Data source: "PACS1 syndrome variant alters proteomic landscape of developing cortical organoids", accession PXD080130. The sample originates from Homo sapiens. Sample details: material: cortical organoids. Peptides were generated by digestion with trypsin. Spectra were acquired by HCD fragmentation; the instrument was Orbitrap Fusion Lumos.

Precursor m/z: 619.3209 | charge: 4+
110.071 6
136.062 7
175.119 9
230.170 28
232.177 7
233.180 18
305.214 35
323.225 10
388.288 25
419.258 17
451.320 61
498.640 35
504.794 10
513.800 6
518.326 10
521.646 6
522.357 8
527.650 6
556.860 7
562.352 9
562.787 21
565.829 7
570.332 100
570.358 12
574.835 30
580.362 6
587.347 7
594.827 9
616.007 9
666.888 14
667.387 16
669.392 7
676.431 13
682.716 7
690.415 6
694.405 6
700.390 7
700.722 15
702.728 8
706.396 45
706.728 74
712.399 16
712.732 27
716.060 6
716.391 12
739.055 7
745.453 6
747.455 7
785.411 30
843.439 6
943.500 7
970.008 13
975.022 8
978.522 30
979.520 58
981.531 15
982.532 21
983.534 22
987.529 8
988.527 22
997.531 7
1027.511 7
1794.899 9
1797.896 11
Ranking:
#1 (tmtpro)-NVS(ph)ES(ph)PNRK(tmtpro)NEK(tmtpro): high, 99%
Molecular formula: C80[13C]21H173N23[15N]6O37P2
Intensity explained: 26%
Protein match: Peptidyl-prolyl cis-trans isomerase G (PPIG, Q13427)
Position in protein: 411-422
Neutral mass: 2473.254 Da
Order not fixed by the main ion series: S3-S5, P6-K9
Fragment matches: 305.21 = cleaved tag | 419.26 = b1 | 451.32 = y1 | 498.64 = y7 3+ | 518.33 = b2 | 562.35 = y2-H2O | 580.36 = y2 | 587.35 = b3-H3PO4 | 594.83 = precursor-H3PO4 4+ | 690.42 = y6-NH3 2+ | 694.41 = y3 | 716.39 = b4-H3PO4 | 747.46 = y7 2+ | 979.52 = y11-H3PO4 2+